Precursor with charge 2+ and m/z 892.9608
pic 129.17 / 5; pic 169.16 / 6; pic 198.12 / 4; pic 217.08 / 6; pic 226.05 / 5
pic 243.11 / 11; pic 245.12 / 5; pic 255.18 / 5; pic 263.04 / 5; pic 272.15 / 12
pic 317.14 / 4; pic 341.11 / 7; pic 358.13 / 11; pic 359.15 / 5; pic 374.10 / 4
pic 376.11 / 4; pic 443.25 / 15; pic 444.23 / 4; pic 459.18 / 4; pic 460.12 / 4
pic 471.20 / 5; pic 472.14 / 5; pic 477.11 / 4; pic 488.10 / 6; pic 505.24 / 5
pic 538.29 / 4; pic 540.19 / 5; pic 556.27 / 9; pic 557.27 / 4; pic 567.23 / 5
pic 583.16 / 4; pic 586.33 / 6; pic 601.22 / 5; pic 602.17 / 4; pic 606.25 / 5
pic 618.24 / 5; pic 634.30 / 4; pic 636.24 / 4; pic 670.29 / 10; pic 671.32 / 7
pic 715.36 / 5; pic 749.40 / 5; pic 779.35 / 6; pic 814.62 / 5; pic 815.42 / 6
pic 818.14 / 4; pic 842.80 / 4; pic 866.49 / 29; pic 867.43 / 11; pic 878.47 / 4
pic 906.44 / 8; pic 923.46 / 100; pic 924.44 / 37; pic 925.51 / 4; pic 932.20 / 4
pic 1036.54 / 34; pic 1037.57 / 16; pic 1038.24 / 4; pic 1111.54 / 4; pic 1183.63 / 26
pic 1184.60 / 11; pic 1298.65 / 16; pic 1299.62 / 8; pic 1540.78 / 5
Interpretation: LMNQDFIGPVNLGNPR
Reliability: 0.99
Chemical formula: C78H125N23O23S; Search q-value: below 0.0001; Protein match: UDP-glucuronate decarboxylase (Tery_2478, Q111Y7); Organism: Trichodesmium erythraeum; Precursor neutral mass: 1783.907 Da
Explained peaks: 217.08 a2, 245.12 b2, 255.18 y2-NH3, 272.15 y2, 341.11 b3-H2O, 359.15 b3, 443.25 y4, 444.23 y4 iso1, 459.18 a4, 538.29 y5-H2O, 556.27 y5, 557.27 y5 iso1, 670.29 y6, 749.40 b6, 866.49 y8, 867.43 y8 iso1, 906.44 y9-NH3, 923.46 y9, 924.44 y9 iso1, 1036.54 y10, 1037.57 y10 iso1, 1183.63 y11, 1184.60 y11 iso1, 1298.65 y12, 1299.62 y12 iso1, 1540.78 y14

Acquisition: Source species: Trichodesmium erythraeum IMS101. The sample: strain: IMS101. Proteolysis: trypsin. Data acquired on Orbitrap Fusion. Fragment m/z values are accurate only to about 0.5.